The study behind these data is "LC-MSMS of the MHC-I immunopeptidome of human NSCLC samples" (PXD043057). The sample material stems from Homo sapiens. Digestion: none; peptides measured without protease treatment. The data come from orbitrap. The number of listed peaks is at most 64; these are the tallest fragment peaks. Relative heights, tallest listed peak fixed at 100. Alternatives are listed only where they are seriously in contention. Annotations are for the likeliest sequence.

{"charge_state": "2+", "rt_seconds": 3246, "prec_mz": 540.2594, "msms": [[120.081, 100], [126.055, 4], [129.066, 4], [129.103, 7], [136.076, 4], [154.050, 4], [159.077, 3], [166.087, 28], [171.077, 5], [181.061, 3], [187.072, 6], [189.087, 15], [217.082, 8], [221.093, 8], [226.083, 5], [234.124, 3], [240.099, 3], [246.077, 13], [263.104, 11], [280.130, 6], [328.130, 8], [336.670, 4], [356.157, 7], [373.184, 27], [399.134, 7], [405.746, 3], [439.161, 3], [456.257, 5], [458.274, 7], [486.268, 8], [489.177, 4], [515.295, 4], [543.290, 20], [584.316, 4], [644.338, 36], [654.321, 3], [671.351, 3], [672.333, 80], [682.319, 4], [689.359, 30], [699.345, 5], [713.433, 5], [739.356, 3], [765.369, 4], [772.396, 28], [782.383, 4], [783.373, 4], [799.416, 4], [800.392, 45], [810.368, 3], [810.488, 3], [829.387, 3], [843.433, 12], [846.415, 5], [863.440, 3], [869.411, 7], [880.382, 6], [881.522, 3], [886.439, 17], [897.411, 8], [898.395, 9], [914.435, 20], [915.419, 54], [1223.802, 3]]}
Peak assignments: 120.081 -> imm. F | 159.077 -> internal GE-CO | 166.087 -> y1 | 187.072 -> internal GE | 189.087 -> a2 | 217.082 -> b2 | 263.104 -> y2-NH3 | 280.130 -> y2 | 336.670 -> b6 2+ | 356.157 -> b3-NH3 | 373.184 -> b3 | 456.257 -> internal ERLG | 458.274 -> a4 | 486.268 -> b4 | 515.295 -> a5 | 543.290 -> b5 | 644.338 -> a6 | 654.321 -> b6-H2O | 672.333 -> b6 | 772.396 -> a7 | 782.383 -> b7-H2O | 783.373 -> b7-NH3 | 800.392 -> b7 | 846.415 -> y7-NH3 | 863.440 -> y7 | 886.439 -> a8 | 897.411 -> b8-NH3 | 914.435 -> b8
Peptide candidates:
#1 SERLGEQNF, probability 0.99
Modified residues: none
Molecular formula: C45H70N14O17
Theoretical neutral mass: 1078.5043 Da
Bonds covered: 7 of 8
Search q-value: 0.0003
Taxon: Homo sapiens
Residues whose order the peaks leave open: S1-E2